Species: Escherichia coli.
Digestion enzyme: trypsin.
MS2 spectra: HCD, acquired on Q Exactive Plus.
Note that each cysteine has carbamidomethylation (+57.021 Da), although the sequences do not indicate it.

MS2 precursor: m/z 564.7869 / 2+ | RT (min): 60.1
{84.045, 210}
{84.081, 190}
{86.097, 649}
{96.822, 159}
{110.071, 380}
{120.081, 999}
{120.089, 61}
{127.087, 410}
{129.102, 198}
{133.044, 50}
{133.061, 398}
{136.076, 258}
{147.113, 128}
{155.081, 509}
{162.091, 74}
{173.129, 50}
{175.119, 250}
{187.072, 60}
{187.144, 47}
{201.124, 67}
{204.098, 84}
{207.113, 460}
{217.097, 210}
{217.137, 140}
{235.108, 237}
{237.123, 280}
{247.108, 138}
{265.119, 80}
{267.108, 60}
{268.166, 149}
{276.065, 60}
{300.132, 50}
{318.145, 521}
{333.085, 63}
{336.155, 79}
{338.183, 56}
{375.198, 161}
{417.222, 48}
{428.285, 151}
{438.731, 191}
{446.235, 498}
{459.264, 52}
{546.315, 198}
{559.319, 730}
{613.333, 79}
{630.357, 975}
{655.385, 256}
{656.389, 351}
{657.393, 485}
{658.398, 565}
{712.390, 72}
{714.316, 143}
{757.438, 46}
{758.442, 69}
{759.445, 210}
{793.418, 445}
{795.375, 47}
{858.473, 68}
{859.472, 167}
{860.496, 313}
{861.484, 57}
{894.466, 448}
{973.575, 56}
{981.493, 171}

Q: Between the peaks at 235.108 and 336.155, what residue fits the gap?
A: Difference 101.047, in line with threonine (T) (residue mass 101.048).

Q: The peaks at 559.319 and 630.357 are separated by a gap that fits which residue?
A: The interval measures 71.038 and matches alanine (A), residue mass 71.037.

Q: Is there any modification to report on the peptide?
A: Negative.

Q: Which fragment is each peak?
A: 120.081 -> F immonium | 630.357 -> y6 | 559.319 -> y5 | 86.097 -> L/I immonium | 318.145 -> b3-H2O | 446.235 -> y4 | 207.113 -> a2 | 894.466 -> y8 | 793.418 -> y7 | 237.123 -> int TY-CO | 136.076 -> Y immonium | 175.119 -> y1 | 235.108 -> b2 | 84.045 -> E-H2O immonium | 217.097 -> b2-H2O | 438.731 -> y8-H2O^2 | 981.493 -> y9 | 375.198 -> y3 | 247.108 -> int TY-H2O | 265.119 -> int TY | 613.333 -> y6-NH3 | 336.155 -> b3

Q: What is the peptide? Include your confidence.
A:
1. FSTYAIAAER [almost certain]

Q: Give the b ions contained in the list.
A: b2 and b3.

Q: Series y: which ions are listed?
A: y1, y3, y4, y5, y6, y7, y8 and y9.

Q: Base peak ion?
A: The peak at m/z 120.081 belongs to F immonium, i.e. the immonium ion of phenylalanine.